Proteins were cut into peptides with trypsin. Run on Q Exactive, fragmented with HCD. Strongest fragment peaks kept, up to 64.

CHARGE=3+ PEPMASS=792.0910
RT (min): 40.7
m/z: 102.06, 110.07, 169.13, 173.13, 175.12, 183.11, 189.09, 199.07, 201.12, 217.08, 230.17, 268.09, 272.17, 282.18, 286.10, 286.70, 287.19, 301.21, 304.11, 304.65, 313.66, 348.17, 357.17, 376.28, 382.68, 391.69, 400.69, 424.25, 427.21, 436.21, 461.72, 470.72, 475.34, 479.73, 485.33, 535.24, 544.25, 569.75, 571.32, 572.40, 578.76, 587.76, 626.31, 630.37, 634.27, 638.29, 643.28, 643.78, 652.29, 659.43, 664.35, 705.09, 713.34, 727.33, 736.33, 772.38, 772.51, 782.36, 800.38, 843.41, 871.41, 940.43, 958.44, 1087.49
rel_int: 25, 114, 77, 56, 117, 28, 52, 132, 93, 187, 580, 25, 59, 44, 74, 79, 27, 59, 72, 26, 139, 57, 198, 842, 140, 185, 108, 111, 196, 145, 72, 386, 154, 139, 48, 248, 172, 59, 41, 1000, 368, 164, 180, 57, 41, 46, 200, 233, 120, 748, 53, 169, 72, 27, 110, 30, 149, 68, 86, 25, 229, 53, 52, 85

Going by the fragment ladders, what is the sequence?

The precursor ion (m/z 792.0910, charge 3+) has a neutral mass of 2373.251 Da.

y series, C-terminal residue first, counted from water plus a proton (19.018):
y1 376.28: +357.26 = K(+229.16)
y2 475.34: +99.06 = V
y3 572.40: +97.06 = P
y4 659.43: +87.03 = S
y5 772.51: +113.08 = L/I
The gap from the last y ion to the whole peptide (MH+) is 1601.75, which corresponds to a gap that this step does not resolve

b ions in order from the N-terminus, measured from a proton (1.007):
b1 287.19: +286.18 = G with the terminal +229.16
b2 424.25: +137.06 = H
b4 626.31: +202.06 = tentatively A + M, or D + S, order unknown
b5 713.34: +87.03 = S
b6 800.38: +87.04 = S
b7 871.41: +71.03 = A
b8 958.44: +87.03 = S
b9 1087.49: +129.05 = E

The complement of y 772.51 lies 515.27 from b 1087.49: a gap that this step does not resolve

These singly charged ions give only part of the sequence: (+229.16)-GH(202.06 Da)SSASE(515.27 Da)LSPVK(+229.16). Read L as L or I.

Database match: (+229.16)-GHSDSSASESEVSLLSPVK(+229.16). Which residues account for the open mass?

SD weighs 202.059, for the gap of 202.06.
SEVSL weighs 515.259, for the gap of 515.27.
Its calculated mass is 2373.243 Da, and the precursor gives 2373.251.

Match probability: 99%
What each peak is: 572.40: y3; 376.28: y1; 659.43: y4; 230.17: cleaved tag; 470.72: b8-H2O 2+; 578.76: b10-H2O 2+; 535.24: b9-H2O 2+; 643.78: b11-H2O 2+ iso1; 871.41: b7; 643.28: b11-H2O 2+; 357.17: b5 2+; 427.21: b7-H2O 2+; 217.08: int. SE; 391.69: b6-H2O 2+; 626.31: b4; 544.25: b9 2+; 587.76: b10 2+; 475.34: y2; 772.51: y5; 436.21: b7 2+; 313.66: b4 2+; 479.73: b8 2+; 199.07: int. SE-H2O; 652.29: b11 2+; 110.07: imm. H; 424.25: b2; 736.33: b13-H2O 2+; 400.69: b6 2+; 201.12: int. SL; 800.38: b6; 1087.49: b9; 286.70: y3 2+; 286.10: int. SES-H2O; 304.11: int. SES; 713.34: b5; 782.36: b6-H2O; 348.17: b5-H2O 2+; 173.13: int. SL-CO; 940.43: b8-H2O; 958.44: b8; 189.09: int. SE-CO; 772.38: a6; 183.11: int. SL-H2O; 287.19: b1; 304.65: b4-H2O 2+; 843.41: a7; 102.06: imm. E